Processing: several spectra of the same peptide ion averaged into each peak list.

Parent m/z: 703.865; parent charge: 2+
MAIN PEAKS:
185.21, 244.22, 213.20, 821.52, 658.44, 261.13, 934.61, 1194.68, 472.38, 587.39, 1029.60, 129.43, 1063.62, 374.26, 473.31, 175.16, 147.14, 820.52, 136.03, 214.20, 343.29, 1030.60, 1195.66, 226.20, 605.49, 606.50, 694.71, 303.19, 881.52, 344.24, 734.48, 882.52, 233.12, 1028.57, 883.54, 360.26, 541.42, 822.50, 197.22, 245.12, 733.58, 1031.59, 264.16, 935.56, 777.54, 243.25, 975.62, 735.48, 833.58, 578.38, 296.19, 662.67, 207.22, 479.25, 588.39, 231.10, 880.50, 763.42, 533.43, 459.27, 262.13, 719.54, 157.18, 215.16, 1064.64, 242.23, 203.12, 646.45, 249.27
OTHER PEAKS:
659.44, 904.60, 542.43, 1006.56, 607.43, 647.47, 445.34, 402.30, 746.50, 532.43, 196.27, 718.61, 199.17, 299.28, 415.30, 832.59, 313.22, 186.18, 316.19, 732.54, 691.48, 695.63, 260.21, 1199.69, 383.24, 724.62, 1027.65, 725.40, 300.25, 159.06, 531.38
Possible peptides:
* IVMELYAN(+0.98)EVPK [99%]
Modifications: deamidation on N8 | Formula: C64H103N13O20S | Calculated mass: 1405.7163 Da | Share of listed intensity explained: 44% | Bonds covered: 10 of 11
Assignments:
Imm-Y	136.03
y1	147.14
a2	185.21
b2	213.20
y2-H2O	226.20
y2	244.22
a3	316.19
y3	343.29
b3	344.24
a4	445.34
y4	472.38
b4	473.31
y9^2+	532.43
y5	587.39
y5 13C	588.39
y6	658.44
y6 13C	659.44
b7	820.52
y7	821.52
y7 13C	822.50
y8	934.61
y9	1063.62
y10	1194.68
y10 13C	1195.66

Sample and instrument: The sample analysed here came from Zea mays. Fragmentation | HCD. The fragment scans are low resolution (about ±0.5 m/z).